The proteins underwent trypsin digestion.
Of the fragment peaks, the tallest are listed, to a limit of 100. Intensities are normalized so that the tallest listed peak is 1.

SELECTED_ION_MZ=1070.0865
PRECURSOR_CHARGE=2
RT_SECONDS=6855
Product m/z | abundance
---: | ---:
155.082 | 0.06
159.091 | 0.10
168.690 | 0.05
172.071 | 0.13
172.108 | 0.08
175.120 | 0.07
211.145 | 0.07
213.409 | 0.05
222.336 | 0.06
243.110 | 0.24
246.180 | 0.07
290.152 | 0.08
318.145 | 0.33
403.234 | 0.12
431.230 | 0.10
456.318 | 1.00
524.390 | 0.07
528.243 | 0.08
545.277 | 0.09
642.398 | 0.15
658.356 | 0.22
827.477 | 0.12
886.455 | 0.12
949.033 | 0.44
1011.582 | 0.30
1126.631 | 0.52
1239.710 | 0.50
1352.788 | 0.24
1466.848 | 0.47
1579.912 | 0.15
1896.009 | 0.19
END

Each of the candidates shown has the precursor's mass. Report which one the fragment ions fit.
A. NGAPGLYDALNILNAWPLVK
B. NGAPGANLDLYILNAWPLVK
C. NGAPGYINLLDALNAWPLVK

Best fit: C
Ion types: b and y; matched: 8 for A, 7 for B and 13 for C.

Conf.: 0.99
Matched peaks: 456.318 = y(4), 1126.631 = y(10), 1239.710 = y(11), 1466.848 = y(13), 949.033 = y(17)(2+), 318.145 = int(PGY), 1011.582 = y(9), 243.110 = b(3), 1352.788 = y(12), 658.356 = int(PGYINL), 642.398 = y(5), 1579.912 = y(14), 172.071 = b(2), 827.477 = y(7), 159.091 = Imm-W, 431.230 = int(PGYI), 211.145 = int(PL), 246.180 = y(2), 155.082 = int(PG)